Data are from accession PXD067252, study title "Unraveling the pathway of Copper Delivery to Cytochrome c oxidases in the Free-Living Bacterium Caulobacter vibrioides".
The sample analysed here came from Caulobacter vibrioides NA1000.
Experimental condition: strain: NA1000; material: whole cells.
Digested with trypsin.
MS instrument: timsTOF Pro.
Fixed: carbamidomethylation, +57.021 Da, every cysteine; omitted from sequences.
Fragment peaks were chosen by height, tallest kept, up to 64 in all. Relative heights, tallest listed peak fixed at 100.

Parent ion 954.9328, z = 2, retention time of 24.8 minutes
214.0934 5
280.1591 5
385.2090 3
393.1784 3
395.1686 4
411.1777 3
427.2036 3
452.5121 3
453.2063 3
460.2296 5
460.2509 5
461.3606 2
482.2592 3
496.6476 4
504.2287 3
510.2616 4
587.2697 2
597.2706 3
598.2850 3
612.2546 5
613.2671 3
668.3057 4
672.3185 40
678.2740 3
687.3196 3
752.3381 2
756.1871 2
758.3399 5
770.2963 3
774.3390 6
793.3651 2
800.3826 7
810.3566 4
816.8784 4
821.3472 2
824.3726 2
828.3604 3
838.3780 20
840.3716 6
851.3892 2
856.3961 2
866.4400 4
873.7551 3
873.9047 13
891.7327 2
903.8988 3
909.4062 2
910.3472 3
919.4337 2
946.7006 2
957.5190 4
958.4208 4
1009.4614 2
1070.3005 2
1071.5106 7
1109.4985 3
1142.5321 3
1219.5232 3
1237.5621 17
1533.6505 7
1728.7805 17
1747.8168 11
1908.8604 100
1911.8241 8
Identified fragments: 460.25 y5, 672.32 y7, 800.38 y8, 1071.51 y11, 1142.53 y12, 838.38 b9, 1109.50 b12, 1237.56 b13, 824.37 b17^2, 873.90 b18^2, 816.88 y17-17^2, 821.35 b9-17, 1219.52 b13-18, 1728.78 b18-18, 1908.86 prec, 385.21 PTVS internal, 395.17 HDAA internal, 510.26 PDPTV internal
Top hit: SN(deam)GALHDAAPSSQPDPTVSG [more likely than not]
Measured neutral mass: 1907.851 Da